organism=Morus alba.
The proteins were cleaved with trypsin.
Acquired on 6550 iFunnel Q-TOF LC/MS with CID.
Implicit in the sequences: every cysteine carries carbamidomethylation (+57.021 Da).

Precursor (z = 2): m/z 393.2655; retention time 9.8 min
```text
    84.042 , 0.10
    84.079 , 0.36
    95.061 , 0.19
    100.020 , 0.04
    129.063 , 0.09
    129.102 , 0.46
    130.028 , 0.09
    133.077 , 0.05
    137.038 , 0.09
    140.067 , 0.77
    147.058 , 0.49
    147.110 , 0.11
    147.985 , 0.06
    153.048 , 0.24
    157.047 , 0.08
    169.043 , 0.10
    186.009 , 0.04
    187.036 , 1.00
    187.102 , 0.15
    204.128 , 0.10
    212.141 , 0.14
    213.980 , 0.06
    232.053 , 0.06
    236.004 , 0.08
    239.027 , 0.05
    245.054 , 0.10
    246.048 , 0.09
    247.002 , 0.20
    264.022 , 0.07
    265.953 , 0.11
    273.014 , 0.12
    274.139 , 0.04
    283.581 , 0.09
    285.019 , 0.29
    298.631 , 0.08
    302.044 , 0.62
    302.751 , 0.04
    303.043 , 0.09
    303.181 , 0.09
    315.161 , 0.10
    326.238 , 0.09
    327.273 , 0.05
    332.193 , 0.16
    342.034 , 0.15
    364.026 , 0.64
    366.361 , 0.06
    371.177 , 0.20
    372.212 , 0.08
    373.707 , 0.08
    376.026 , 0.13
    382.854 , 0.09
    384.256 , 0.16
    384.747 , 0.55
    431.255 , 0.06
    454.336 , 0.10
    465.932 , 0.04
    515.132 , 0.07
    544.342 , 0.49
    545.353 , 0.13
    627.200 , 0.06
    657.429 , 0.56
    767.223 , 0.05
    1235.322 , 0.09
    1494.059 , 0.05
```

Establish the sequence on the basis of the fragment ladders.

For precursor m/z 393.2655 and charge 2+: neutral mass 784.516 Da.

Beginning at water plus a proton (19.018), read the y ions from the C-terminus:
y1 147.110: +128.092 = K
y3 332.193: +185.083 = maybe A + N, or G + Q; order not shown
y4 431.255: +99.062 = V
y5 544.342: +113.087 = L/I
y6 657.429: +113.087 = L/I
Taking the last y ion from MH+ leaves 128.09 = K

The steps fix KLLV(185.083 Da)K, where a mass stands for residues that they leave open. Each L may be isoleucine.

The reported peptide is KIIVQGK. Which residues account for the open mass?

QG accounts for the 185.083 gap (calc. 185.080).
Calculated mass 784.517 Da; observed 784.516 Da.

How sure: 0.98
Annotation: 84.079 is Imm-K-17 | 129.102 is y1-18 | 147.110 is y1 | 315.161 is y3-17 | 327.273 is a3 | 332.193 is y3 | 384.256 is precursor-18(2+) | 384.747 is precursor-17(2+) | 431.255 is y4 | 454.336 is b4 | 544.342 is y5 | 657.429 is y6